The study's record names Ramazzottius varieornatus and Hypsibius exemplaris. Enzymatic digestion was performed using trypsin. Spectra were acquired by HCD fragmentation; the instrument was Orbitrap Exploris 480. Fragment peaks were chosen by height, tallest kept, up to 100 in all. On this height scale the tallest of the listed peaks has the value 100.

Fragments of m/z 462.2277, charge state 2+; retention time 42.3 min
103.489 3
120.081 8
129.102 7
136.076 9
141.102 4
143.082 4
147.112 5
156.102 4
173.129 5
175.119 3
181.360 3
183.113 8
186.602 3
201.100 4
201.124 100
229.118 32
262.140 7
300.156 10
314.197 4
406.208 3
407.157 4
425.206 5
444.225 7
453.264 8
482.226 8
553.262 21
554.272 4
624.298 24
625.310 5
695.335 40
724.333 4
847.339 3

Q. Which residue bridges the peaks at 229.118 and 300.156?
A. They sit 71.038 apart, and that matches alanine (A) (residue mass 71.037).

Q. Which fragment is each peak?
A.
m/z 129.102: y1-H2O
m/z 136.076: immonium Y
m/z 143.082: int(AA)
m/z 147.112: y1
m/z 201.124: a2
m/z 229.118: b2
m/z 262.140: y2
m/z 300.156: b3
m/z 407.157: int(AGYD)
m/z 425.206: y3
m/z 482.226: y4
m/z 553.262: y5
m/z 624.298: y6
m/z 695.335: y7

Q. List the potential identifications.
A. DLAAAGYDK
Confidence in the match: confident, 99%